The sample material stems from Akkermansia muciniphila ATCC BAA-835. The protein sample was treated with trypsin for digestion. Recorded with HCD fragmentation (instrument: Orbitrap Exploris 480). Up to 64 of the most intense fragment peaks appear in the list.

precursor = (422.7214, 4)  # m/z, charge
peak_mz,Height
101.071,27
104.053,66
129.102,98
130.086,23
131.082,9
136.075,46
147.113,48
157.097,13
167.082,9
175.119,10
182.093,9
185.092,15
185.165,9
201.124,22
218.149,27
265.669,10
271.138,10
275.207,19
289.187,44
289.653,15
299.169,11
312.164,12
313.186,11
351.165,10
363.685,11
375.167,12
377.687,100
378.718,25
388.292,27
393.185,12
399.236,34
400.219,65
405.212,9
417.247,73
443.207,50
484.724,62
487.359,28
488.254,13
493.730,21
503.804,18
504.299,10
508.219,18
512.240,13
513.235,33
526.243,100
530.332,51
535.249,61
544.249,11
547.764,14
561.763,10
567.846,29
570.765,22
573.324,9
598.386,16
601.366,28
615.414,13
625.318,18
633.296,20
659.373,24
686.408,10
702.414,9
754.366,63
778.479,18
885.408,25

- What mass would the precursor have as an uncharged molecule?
  Applying (m/z − 1.00728) × 4 yields 1686.856 Da.

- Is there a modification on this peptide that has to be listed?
  Negative.

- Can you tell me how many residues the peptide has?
  Residue count: 15.

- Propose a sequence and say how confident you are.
  MRHSLEMTTAIQAAK (0.99)

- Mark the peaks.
  m/z 377.69: b6^2
m/z 129.10: y1-H2O
m/z 417.25: y4
m/z 104.05: imm M
m/z 400.22: y4-NH3
m/z 754.37: b6
m/z 484.72: b8-H2O^2
m/z 535.25: b9-H2O^2
m/z 530.33: y5
m/z 443.21: b7^2
m/z 147.11: y1
m/z 289.19: y3
m/z 399.24: y4-H2O
m/z 601.37: y6
m/z 101.07: imm Q
m/z 218.15: y2
m/z 885.41: b7
m/z 130.09: y1-NH3
m/z 570.77: b10-H2O^2
m/z 201.12: y2-NH3
m/z 493.73: b8^2
m/z 625.32: b5
m/z 512.24: b4
m/z 544.25: b9^2
m/z 313.19: AIQ internal
m/z 271.14: QAA internal
m/z 265.67: y5^2
m/z 702.41: y7
Probable co-eluting peptide: MKDIYQVIKK (3+), giving y2 275.21, b3 375.17, y3 388.29, y4 487.36, b4 488.25, y5 615.41, y6 778.48